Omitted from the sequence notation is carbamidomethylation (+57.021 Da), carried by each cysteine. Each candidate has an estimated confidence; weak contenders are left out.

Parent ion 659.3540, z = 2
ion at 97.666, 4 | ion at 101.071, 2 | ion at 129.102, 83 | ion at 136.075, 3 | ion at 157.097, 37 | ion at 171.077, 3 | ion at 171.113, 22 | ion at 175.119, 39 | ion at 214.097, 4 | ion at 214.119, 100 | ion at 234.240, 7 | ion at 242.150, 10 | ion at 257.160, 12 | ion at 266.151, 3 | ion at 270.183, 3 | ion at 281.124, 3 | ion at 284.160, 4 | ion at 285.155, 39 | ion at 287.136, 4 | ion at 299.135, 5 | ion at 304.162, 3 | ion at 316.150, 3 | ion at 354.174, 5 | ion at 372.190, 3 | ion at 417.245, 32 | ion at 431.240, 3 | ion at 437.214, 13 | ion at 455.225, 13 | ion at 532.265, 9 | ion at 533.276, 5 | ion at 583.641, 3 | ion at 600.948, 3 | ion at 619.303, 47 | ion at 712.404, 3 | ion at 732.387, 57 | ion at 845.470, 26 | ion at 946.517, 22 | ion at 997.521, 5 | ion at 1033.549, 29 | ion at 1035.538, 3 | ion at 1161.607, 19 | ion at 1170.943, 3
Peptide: [+43.0058]-IGASTLLSDIER (prob. 99%)
Modified residues: carbamylation on the N-terminus; Calculated mass: 1316.6936 Da; Precursor error: -0.1 ppm; Share of listed intensity explained: 82%; Bonds covered: 10 of 11; Source protein: Deoxyribose-phosphate aldolase (DERA, Q9Y315); Residues: 288-299; Stretches of unproven order: S8-D9
Peaks accounted for:
a1 129.10
b1 157.10
y1 175.12
b2 214.12
a3 257.16
b3 285.16
y2-NH3 287.14
y2 304.16
int. LSD 316.15
b4-H2O 354.17
b4 372.19
y3 417.25
b5-H2O 455.23
y5 619.30
y6 732.39
y7 845.47
y8 946.52
y9 1033.55
y11 1161.61

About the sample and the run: Species sampled: Homo sapiens. The sample: material: lung tissue; clinical group: lung squamous cell carcinoma tumor; method: label-free LC-MS/MS, Q Exactive, basic reversed-phase fractionation; fraction: bRPLC fraction 03. enzyme=trypsin. The fragmentation method was HCD.